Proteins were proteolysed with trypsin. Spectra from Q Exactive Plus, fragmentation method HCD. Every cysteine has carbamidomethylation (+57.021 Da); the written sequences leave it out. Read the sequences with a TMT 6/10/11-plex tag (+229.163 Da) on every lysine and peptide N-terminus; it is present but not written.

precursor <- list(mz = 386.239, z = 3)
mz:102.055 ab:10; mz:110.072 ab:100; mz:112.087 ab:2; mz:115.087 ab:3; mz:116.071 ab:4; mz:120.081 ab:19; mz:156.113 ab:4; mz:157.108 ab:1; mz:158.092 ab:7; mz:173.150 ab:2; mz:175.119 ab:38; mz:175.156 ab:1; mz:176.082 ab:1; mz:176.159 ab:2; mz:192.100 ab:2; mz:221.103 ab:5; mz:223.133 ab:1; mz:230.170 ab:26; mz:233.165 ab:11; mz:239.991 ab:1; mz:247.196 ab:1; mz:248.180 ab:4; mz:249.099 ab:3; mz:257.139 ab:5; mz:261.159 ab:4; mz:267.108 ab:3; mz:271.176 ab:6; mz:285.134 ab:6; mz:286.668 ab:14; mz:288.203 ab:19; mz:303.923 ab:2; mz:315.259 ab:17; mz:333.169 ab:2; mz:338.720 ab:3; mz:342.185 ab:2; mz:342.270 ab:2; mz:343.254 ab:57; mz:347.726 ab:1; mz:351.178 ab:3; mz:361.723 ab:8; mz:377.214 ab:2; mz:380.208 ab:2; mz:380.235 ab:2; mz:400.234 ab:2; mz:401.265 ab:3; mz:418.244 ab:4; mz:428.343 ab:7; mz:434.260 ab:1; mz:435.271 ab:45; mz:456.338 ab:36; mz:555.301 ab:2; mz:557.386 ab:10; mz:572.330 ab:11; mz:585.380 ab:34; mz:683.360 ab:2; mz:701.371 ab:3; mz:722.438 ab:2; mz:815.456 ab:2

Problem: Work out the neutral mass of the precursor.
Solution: Neutral mass = 3 × (m/z − 1.00728) = 1155.695 Da.

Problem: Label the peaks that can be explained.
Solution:
ion	m/z
Imm-E	102.055
Imm-H	110.072
Imm-R-NH3	112.087
Imm-F	120.081
y1-H2O	157.108
y1-NH3	158.092
y1	175.119
tag ion	230.170
int(FL-CO)	233.165
int(EH-H2O)	249.099
int(HF-CO)	257.139
int(FL)	261.159
int(EH)	267.108
y2-NH3	271.176
int(HF)	285.134
y4²⁺	286.668
y2	288.203
a1	315.259
y5-H2O²⁺	342.185
b1	343.254
b4²⁺	361.723
precursor-H2O³⁺	380.235
y3-NH3	418.244
a2	428.343
y3	435.271
b2	456.338
y4-NH3	555.301
a3	557.386
y4	572.330
b3	585.380
y5-H2O	683.360
y5	701.371
b4	722.438

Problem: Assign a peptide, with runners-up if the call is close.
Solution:
1. LLEHFLR | 0.99

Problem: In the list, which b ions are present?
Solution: b1, b2, b3 and b4.